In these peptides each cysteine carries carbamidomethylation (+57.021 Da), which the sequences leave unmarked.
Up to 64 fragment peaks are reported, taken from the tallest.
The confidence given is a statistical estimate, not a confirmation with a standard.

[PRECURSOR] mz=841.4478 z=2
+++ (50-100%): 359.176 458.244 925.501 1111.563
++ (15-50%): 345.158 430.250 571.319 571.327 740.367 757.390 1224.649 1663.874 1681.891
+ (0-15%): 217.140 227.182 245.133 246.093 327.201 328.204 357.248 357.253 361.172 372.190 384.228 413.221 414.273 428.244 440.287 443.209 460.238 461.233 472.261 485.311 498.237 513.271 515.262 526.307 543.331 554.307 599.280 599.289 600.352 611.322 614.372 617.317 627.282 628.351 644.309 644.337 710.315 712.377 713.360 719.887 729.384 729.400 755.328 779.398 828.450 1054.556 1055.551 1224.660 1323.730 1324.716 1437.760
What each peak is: a2 at 217.140; b2 at 245.133; internal-MN at 246.093; internal-NVI at 327.201; internal-MNV at 345.158; y3 at 357.248; b3 at 359.176; internal-NVIG at 384.228; y4 at 414.273; a4 at 430.250; b4 at 458.244; y5 at 485.311; a5 at 543.331; b5-NH3 at 554.307; b5 at 571.327; a6 at 600.352; b6-NH3 at 611.322; b6 at 628.351; y7 at 729.384; a7 at 729.400; b7-NH3 at 740.367; b7 at 757.390; y8 at 828.450; y9 at 925.501; y10 at 1054.556; y11 at 1111.563; y12 at 1224.649; y13 at 1323.730; y14 at 1437.760; precursor at 1681.891
Peptide call: IMNVIGEPVDEAGPIK
Confidence: 0.99
PTMs: none
Formula: C74H124N18O24S
Theoretical neutral mass: 1680.8757 Da
Bond coverage: 11 of 15
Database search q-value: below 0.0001
Protein: ATP synthase subunit beta (atpD, Q57B88)
Observed mass: 1680.881 Da
Order taken from the database: I1-M2, D10-E11, P14-K16

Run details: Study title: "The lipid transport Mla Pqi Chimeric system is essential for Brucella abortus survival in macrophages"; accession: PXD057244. The sample under study is from Brucella abortus. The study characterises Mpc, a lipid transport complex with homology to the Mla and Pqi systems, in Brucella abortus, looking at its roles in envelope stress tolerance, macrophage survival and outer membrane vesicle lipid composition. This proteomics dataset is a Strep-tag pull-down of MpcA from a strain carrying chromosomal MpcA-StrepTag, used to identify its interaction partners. Experimental condition: material: cell lysate; extract: Strep-tag affinity pull-down of MpcA (MagStrep XT beads). Digest: trypsin. Run on timsTOF Pro.